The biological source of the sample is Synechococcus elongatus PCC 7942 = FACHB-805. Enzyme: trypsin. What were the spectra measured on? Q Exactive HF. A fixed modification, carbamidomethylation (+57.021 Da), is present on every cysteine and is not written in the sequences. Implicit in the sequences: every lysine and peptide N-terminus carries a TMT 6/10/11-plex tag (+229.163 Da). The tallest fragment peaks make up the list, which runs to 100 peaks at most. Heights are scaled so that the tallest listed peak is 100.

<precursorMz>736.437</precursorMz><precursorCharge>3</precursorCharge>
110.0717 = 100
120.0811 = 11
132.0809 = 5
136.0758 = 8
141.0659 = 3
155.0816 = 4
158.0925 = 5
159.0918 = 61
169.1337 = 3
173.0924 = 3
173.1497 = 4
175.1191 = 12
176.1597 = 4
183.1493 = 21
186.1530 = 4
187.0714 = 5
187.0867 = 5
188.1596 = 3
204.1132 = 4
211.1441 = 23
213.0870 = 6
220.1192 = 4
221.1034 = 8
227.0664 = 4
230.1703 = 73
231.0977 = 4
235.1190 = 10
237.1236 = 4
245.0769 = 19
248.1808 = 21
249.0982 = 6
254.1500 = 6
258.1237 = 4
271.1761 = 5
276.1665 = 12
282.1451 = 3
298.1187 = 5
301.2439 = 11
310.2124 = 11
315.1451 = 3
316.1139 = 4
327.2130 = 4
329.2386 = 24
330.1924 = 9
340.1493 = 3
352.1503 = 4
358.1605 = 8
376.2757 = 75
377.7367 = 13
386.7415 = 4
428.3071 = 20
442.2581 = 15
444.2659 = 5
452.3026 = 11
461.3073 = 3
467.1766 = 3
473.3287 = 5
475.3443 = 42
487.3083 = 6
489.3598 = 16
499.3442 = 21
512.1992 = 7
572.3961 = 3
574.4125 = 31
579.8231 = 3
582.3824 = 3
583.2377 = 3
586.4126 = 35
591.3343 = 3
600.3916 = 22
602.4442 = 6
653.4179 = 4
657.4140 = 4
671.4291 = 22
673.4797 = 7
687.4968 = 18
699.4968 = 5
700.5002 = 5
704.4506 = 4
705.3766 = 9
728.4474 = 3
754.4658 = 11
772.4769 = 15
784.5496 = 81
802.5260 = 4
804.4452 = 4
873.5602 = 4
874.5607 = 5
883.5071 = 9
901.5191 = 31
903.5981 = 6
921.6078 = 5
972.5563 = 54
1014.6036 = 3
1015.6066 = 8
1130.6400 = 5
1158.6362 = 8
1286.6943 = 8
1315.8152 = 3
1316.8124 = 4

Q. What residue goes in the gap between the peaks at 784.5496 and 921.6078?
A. Delta = 137.0582; match: histidine (H) (residue mass 137.0589).

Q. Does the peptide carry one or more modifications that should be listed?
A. None to report.

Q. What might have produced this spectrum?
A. VVATATEAWQHPLVVK
Confidence: 0.99

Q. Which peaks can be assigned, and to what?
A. [(376.2757, "y1"), (475.3443, "y2"), (574.4125, "y3"), (687.4968, "y4"), (784.5496, "y5"), (921.6078, "y6"), (461.3073, "y6^2"), (329.2386, "b1"), (428.3071, "b2"), (499.3442, "b3"), (600.3916, "b4"), (671.4291, "b5"), (772.4769, "b6"), (901.5191, "b7"), (972.5563, "b8"), (1158.6362, "b9"), (1286.6943, "b10"), (582.3824, "b4-H2O"), (653.4179, "b5-H2O"), (754.4658, "b6-H2O"), (883.5071, "b7-H2O"), (301.2439, "a1"), (572.3961, "a4"), (1130.6400, "a9"), (155.0816, "AT-H2O internal"), (173.0924, "AT internal"), (183.1493, "PL-CO internal"), (211.1441, "PL internal"), (213.0870, "TE-H2O internal"), (231.0977, "TE internal"), (235.1190, "HP internal"), (258.1237, "AW internal"), (310.2124, "PLV internal"), (315.1451, "WQ internal"), (110.0717, "Imm-H"), (159.0918, "Imm-W"), (230.1703, "tag ion")]

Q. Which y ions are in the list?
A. y1, y2, y3, y4, y5 and y6.

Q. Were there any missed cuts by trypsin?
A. None.

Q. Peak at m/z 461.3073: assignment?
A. The signal at m/z 461.3073 corresponds to y6^2, namely the last 6 residues (HPLVVK), charge 2+.